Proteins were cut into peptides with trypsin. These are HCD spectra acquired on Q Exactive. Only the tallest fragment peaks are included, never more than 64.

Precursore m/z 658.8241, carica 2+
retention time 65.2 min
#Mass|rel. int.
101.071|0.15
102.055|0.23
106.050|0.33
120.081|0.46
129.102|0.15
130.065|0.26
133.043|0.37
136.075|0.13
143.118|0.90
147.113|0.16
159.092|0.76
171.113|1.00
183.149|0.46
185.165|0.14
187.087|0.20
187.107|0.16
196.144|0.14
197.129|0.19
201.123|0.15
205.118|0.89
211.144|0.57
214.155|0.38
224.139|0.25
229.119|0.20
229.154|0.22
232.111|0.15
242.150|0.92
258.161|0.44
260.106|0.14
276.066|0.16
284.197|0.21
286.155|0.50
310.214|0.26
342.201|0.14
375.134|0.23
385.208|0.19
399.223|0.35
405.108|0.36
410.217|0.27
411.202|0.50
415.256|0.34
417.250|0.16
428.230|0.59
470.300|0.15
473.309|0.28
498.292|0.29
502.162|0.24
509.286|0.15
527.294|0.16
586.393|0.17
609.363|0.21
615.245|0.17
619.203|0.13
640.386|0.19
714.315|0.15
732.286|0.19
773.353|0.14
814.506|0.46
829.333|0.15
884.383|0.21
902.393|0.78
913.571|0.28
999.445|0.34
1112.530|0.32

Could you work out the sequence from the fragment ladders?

A neutral mass of 1315.634 Da follows from the precursor at m/z 658.8241 with charge 2+.

y ladder (C-terminus first), start = water + proton (19.018):
y1 106.050: +87.032 = S
y2 205.118: +99.068 = V
y4 415.256: +210.138 = a gap that may be L/I + P (this step gives no order)
From the last y ion to the whole peptide (MH+): 901.38 = a gap of unknown composition

b series from the N-terminal end, starting value H+ (1.007):
b2 171.113: +170.106 = a gap that may be A + V, or G + L/I (this step gives no order)
b3 284.197: +113.084 = L/I
b4 399.223: +115.026 = D
b5 498.292: +99.069 = V
b7 773.353: +275.061 = a gap that may be C(+57.02) + D (this step gives no order)
b8 902.393: +129.040 = E
b9 999.445: +97.052 = P
b10 1112.530: +113.085 = L/I
From the last b ion to the whole peptide (MH+ - H2O): 186.10 = a gap that may be S + V (this step gives no order)

Reading, N- to C-terminus: <gap 170.106>LDV<gap 275.061>EPLVS (unresolved stretches are given as masses). Mass does not tell L from I, so L stands for either.

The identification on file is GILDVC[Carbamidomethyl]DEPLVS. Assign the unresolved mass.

170.106 = GI (calculated 170.106)
275.061 = C[Carbamidomethyl]D (calculated 275.058)
Peptide mass: 1315.633 Da (calculated).

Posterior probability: 0.99
Peaks accounted for:
- 102.055: imm. E
- 106.050: y1
- 133.043: imm. C(cam)
- 143.118: a2
- 171.113: b2
- 187.107: y2-H2O
- 205.118: y2
- 284.197: b3
- 310.214: internal-PLV
- 342.201: internal-ILD
- 375.134: internal-DVC[Carbamidomethyl]
- 399.223: b4
- 405.108: internal-C[Carbamidomethyl]DE
- 415.256: y4
- 470.300: a5
- 498.292: b5
- 502.162: internal-C[Carbamidomethyl]DEP
- 773.353: b7
- 884.383: b8-H2O
- 902.393: b8
- 999.445: b9
- 1112.530: b10